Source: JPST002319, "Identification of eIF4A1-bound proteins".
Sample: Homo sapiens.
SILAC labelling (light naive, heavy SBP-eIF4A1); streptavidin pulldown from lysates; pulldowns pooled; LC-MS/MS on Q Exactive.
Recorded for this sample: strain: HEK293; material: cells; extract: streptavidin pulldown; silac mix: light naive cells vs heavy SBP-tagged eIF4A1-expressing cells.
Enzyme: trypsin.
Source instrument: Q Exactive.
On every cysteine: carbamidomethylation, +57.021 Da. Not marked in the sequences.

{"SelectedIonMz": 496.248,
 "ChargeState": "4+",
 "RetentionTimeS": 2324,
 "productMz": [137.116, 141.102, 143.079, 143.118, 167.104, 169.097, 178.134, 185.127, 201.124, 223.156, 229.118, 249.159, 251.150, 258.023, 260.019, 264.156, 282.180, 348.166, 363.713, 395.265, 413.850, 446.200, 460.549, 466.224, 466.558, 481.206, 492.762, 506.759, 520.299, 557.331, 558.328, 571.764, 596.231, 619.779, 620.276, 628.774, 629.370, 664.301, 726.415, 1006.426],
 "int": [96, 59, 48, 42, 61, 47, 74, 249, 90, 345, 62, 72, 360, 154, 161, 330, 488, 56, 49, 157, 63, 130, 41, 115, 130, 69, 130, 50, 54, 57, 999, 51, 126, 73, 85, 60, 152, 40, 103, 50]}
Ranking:
  HLDDDEDR(+10.01)K(+8.01)NPAYIPR(+10.01), probability 99%
PTMs: a heavy SILAC label on R8, a heavy SILAC label on K9 and a heavy SILAC label on R16
Calculated mass: 1980.9648 Da
Taxon: Homo sapiens
Observed mass: 1980.963 Da
Peak annotations:
  141.10 int. PA-CO
  169.10 int. PA
  185.13 y1
  201.12 int. LD-CO
  223.16 a2
  229.12 int. LD
  251.15 b2
  282.18 y2
  348.17 b3-H2O
  363.71 y6++
  395.27 y3
  446.20 int. NPAY
  481.21 b4
  558.33 y4
  571.76 b9++
  596.23 b5
  619.78 b10-H2O++
  620.28 b10-NH3++
  629.37 y5
  726.42 y6